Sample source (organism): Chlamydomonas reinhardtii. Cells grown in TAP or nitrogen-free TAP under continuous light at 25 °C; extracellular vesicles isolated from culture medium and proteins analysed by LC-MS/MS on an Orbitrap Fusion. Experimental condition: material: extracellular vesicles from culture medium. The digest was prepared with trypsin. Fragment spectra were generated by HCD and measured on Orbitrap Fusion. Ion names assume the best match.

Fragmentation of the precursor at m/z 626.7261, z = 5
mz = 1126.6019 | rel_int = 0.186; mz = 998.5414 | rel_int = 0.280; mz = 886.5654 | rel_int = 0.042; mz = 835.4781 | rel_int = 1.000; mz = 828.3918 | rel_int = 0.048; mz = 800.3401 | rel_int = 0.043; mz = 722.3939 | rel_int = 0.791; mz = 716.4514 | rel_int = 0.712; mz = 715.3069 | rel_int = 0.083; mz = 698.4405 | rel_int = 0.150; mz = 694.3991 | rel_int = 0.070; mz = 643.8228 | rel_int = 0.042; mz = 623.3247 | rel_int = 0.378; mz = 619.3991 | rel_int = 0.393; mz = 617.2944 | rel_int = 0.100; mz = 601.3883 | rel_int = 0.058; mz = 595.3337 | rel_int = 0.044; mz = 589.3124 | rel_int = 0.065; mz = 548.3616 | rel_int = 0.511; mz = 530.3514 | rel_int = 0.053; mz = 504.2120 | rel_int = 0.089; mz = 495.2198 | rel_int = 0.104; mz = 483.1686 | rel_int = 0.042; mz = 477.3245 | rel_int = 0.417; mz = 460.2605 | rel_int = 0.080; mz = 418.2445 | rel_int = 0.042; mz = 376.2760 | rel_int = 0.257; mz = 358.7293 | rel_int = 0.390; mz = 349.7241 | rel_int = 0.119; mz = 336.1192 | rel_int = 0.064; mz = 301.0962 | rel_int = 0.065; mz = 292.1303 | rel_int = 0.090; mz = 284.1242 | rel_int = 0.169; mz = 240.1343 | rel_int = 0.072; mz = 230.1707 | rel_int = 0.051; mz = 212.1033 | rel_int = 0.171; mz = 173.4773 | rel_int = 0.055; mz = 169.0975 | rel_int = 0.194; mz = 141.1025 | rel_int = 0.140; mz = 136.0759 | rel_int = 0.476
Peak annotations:
mz,ion
136.08,immonium Y
141.10,int AP-CO
169.10,int AP
212.10,int PN
230.17,whole tag
240.13,int AAP
284.12,int PAD
292.13,int YQ
336.12,int DYG
349.72,y5-H2O++
358.73,y5++
376.28,y1
460.26,b2
477.32,y2
495.22,int PNPAD
504.21,int PADYG
530.35,y3-H2O
548.36,y3
595.33,a3
601.39,y4-H2O
617.29,int PADYGL
619.40,y4
623.32,b3
694.40,a4
698.44,y5-H2O
716.45,y5
722.39,b4
835.48,b5
886.57,y7
998.54,b6
1126.60,b7
Best hit: [+229.1629]-ETYVLYQC[+57.0215]GTAAPNPADYGLPAATK[+229.1629]
Conf.: 99%
Mods: a TMT 6/10/11-plex tag on the N-terminus, carbamidomethylation on C8 and a TMT 6/10/11-plex tag on K25; Elemental formula: C135[13C]8H219N31[15N]2O43S; Calculated monoisotopic mass: 3128.5894 Da; Share of listed intensity explained: 94%; Backbone bonds with an ion: 12 of 24; From protein: Flagellar associated protein (CHLRE_02g081050v5, A0A2K3E0J7); Position in protein: 89-113